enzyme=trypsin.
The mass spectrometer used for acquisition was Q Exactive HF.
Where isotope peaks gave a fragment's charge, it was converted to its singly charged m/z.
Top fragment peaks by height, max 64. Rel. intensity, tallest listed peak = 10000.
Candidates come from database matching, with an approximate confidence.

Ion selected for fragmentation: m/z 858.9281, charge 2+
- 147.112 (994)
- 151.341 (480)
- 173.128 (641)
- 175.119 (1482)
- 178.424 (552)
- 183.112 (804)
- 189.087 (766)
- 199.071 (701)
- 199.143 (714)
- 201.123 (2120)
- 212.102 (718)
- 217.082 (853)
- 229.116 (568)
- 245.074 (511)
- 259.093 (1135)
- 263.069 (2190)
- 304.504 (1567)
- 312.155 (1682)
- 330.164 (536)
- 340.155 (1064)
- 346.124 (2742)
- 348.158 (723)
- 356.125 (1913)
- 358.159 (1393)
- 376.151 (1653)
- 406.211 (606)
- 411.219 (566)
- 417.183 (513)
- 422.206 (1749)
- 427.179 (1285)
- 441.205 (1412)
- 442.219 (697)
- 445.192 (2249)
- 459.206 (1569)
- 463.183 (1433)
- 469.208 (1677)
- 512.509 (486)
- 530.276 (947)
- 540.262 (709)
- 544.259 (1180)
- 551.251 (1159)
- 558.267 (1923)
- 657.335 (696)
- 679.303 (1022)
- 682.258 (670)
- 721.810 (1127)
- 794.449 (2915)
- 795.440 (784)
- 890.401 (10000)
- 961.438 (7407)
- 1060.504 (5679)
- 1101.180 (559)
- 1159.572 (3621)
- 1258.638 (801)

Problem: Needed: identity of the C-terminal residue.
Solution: K, that is, lysine.

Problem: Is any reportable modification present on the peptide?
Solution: No, nothing to report.

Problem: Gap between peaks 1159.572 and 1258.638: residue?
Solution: Here the gap is 99.066, a match for valine (V) with its residue mass of 99.068.

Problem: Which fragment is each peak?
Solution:
| m/z | ion |
|---|---|
| 147.112 | y1+ +K |
| 422.206 | y4+ +SGM |
| 551.251 | y5+ +E |
| 679.303 | y6+ +Q |
| 890.401 | y8+ +PN |
| 961.438 | y9+ +A |
| 1060.504 | y10+ +V |
| 1159.572 | y11+ +V |
| 1258.638 | y12+ +V |
| 201.123 | b2+ +LS |
| 330.164 | b3+ +E |
| 459.206 | b4+ +E |
| 558.267 | b5+ +V |
| 657.335 | b6+ +V |
| 183.112 | b2-H2O+ |
| 312.155 | b3-H2O+ |
| 540.262 | b5-H2O+ |
| 173.128 | a2+ |
| 530.276 | a5+ |
| 189.087 | internal SE-CO |
| 199.071 | internal SE-H2O |
| 199.143 | internal VV |
| 212.102 | internal PN |
| 217.082 | internal SE |
| 229.116 | internal EV |
| 259.093 | internal EE |
| 346.124 | internal SEE |
| 358.159 | internal EEV |
| 445.192 | internal SEEV |

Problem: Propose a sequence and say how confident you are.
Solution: LSEEVVVAPNQESGMK
Conf.: confident
Runners-up: none found

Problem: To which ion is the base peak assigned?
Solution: Identity of m/z 890.401: y8+ - the last 8 residues (PNQESGMK), charge 1+.

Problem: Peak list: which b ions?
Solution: b2, b3, b4, b5 and b6.

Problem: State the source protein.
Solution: Zinc finger CCCH domain-containing protein 14 (ZC3H14, Q6PJT7), residues 474 to 489.